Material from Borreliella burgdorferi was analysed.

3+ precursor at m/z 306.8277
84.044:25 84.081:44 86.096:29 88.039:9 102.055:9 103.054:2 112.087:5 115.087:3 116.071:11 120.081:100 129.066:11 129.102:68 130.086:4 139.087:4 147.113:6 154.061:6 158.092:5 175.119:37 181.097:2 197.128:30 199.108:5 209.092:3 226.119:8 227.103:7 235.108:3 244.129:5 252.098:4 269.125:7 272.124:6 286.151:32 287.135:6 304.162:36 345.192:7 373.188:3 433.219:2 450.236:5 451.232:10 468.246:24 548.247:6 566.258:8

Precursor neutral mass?
The m/z less the proton mass (1.00728), all multiplied by 3, is 917.461 Da.

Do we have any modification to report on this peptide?
Yes, it carries cyclisation to pyroglutamate on the N-terminus.

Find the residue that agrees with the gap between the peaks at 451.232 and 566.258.
The match is aspartate (D): gap 115.026, residue mass 115.027.

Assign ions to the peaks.
m/z 175.119: y1 +R
m/z 304.162: y2 +E
m/z 451.232: y3 +F
m/z 226.119: y3++
m/z 566.258: y4 +D
m/z 468.246: b4
m/z 158.092: y1-NH3
m/z 286.151: y2-H2O
m/z 287.135: y2-NH3
m/z 433.219: y3-H2O
m/z 548.247: y4-H2O
m/z 450.236: b4-H2O
m/z 84.044: a1
m/z 197.128: a2
m/z 244.129: internal KD
m/z 84.081: immonium K-NH3
m/z 86.096: immonium L/I
m/z 88.039: immonium D
m/z 102.055: immonium E
m/z 112.087: immonium R-NH3
m/z 120.081: immonium F

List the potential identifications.
[-18.0106]-EIKDFER [very high]

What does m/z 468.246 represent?
The peak at m/z 468.246 is assigned to b4, which represents the first 4 residues (EIKD), charge 1+.

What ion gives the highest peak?
The m/z 120.081 peak is immonium F, meaning the immonium ion of phenylalanine.

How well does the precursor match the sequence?
Since the calculated m/z is 306.8275, the error works out to +0.6 ppm.